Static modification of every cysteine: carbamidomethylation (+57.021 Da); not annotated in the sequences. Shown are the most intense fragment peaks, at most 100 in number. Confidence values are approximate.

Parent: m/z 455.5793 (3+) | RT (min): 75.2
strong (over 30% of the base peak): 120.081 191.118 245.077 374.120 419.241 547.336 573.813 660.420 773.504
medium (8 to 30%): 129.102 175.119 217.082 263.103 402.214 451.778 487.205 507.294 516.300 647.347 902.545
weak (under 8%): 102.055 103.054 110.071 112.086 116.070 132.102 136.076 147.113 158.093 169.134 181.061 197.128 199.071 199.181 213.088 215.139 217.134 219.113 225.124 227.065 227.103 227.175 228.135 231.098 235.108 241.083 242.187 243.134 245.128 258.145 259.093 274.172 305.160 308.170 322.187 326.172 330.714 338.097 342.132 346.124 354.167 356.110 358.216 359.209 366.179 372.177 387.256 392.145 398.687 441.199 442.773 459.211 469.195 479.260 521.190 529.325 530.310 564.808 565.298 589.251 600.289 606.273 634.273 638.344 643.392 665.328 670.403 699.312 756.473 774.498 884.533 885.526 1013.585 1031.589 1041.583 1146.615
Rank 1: AFDEELLKPFR - confident
Theoretical neutral mass: 1363.7136 Da; Backbone bonds with an ion: 10 of 10; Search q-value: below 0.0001; Neutral mass: 1363.716 Da
Identified fragments:
mz,ion
175.119,y1
322.187,y2
419.241,y3
547.336,y4
274.172,y4^2+
660.420,y5
330.714,y5^2+
773.504,y6
387.256,y6^2+
902.545,y7
451.778,y7^2+
1031.589,y8
516.300,y8^2+
1146.615,y9
573.813,y9^2+
647.347,y10^2+
219.113,b2
158.093,y1-NH3
305.160,y2-NH3
402.214,y3-NH3
529.325,y4-H2O
530.310,y4-NH3
643.392,y5-NH3
756.473,y6-NH3
884.533,y7-H2O
885.526,y7-NH3
442.773,y7-H2O^2+
1013.585,y8-H2O
507.294,y8-H2O^2+
564.808,y9-H2O^2+
565.298,y9-NH3^2+
638.344,y10-H2O^2+
191.118,a2
199.181,int(LL-CO)
215.139,int(EL-CO)
217.082,int(DE-CO)
217.134,int(PF-CO)
225.124,int(EL-H2O)
227.065,int(DE-H2O)
227.175,int(LL)
231.098,int(EE-CO)
235.108,int(FD-CO)
241.083,int(EE-H2O)
242.187,int(LK)
243.134,int(EL)
245.077,int(DE)
245.128,int(PF)
259.093,int(EE)
263.103,int(FD)
354.167,int(EEL-H2O)
356.110,int(DEE-H2O)
372.177,int(EEL)
374.120,int(DEE)
392.145,int(FDE)
487.205,int(DEEL)
521.190,int(FDEE)
102.055,E immonium
112.086,R-NH3 immonium
120.081,F immonium

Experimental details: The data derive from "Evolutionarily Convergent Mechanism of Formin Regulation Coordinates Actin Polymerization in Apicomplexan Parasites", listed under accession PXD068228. Taxonomy: Toxoplasma gondii ME49. Sample details: strain: ME49; extract: in-gel tryptic digest. The protein sample was treated with trypsin for digestion. MS instrument: Orbitrap Eclipse.